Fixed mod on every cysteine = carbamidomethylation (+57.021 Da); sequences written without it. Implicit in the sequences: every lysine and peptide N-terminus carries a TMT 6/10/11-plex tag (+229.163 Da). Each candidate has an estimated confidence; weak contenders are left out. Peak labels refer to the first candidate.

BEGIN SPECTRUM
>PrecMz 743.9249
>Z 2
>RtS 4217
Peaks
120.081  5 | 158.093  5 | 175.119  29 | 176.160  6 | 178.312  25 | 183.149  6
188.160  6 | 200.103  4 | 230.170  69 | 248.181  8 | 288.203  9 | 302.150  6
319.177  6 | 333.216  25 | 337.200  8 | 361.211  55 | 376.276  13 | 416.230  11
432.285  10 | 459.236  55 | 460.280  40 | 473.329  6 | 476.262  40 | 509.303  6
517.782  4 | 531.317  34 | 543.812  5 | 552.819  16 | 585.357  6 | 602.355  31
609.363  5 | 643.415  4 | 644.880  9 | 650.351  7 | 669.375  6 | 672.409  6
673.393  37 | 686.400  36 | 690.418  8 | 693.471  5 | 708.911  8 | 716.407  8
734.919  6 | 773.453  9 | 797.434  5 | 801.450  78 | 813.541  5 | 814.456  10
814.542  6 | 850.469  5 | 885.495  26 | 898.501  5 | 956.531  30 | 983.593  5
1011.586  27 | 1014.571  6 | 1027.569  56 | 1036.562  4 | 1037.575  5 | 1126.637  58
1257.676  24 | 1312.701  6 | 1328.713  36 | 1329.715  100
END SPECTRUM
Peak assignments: 801.450: b6; 230.170: tag ion; 1126.637: y11; 1027.569: y10; 361.211: b1; 459.236: y4-NH3; 460.280: b2; 476.262: y4; 673.393: b5; 686.400: y6; 531.317: b3; 602.355: b4; 956.531: y9; 175.119: y1; 1011.586: b8; 885.495: y8; 333.216: a1; 814.456: y7; 432.285: a2; 773.453: a6; 302.150: internal PGF; 734.919: prec-H2O^2+; 669.375: y6-NH3; 898.501: b7; 983.593: a8; 158.093: y1-NH3; 120.081: immonium F; 797.434: y7-NH3; 200.103: internal AQ
Best match: MVAAAQPIPGFR
Confidence: 99%
Mods: only the fixed ones | Molecular formula: C65[13C]4H112N17[15N]O16S | Intensity explained: 67% | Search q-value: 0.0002 | Observed mass: 1485.835 Da | Order not shown by the fragments: P9-F11

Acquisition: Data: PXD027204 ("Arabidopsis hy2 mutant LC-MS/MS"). Species sampled: Arabidopsis thaliana. The protein sample was treated with trypsin for digestion. Data were collected with HCD fragmentation on Orbitrap Fusion Lumos.